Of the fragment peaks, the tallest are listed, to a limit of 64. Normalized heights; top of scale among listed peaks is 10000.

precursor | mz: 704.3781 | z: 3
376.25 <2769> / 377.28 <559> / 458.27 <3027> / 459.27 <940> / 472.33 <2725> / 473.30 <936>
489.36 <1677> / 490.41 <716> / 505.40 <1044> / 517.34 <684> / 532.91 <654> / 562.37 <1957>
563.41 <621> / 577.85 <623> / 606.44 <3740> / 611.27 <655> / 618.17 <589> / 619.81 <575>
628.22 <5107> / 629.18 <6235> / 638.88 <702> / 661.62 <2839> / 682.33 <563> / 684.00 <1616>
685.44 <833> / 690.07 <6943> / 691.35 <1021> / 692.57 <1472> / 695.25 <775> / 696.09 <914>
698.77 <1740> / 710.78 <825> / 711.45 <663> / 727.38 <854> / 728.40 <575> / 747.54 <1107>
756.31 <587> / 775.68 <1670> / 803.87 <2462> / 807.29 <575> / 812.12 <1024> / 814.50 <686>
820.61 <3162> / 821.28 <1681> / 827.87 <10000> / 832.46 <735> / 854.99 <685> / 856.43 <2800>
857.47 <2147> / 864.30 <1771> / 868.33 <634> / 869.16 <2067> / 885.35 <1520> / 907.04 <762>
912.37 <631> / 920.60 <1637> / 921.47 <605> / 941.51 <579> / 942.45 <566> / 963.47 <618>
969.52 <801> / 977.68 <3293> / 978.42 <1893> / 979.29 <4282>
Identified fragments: y1 = 376.25, y2 = 505.40, y3 = 562.37, y4 = 691.35, b3 = 517.34, b6 = 832.46, b7 = 963.47, b8²⁺ = 532.91, b10²⁺ = 661.62, b11²⁺ = 710.78, b12²⁺ = 775.68, b13²⁺ = 803.87, b6-H2O = 814.50, a3 = 489.36, parent-H2O³⁺ = 698.77, y1+i = 377.28, y3+i = 563.41
Best match: (tmt)-STVIAMMTQEVEGEK(tmt)
Confidence in the match: 80%

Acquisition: Sample from Homo sapiens. Recorded for this sample: material: cells (streptavidin-enriched proximity-labeled proteins); genotype: doxycycline-inducible AT1R-APEX overexpression; extract: biotin-streptavidin enrichment; method: TMT multiplexed labeling, Orbitrap. The digest was prepared with trypsin. For these spectra the fragmentation method was CID. Fragment masses are of low resolution, good to about 0.5 m/z.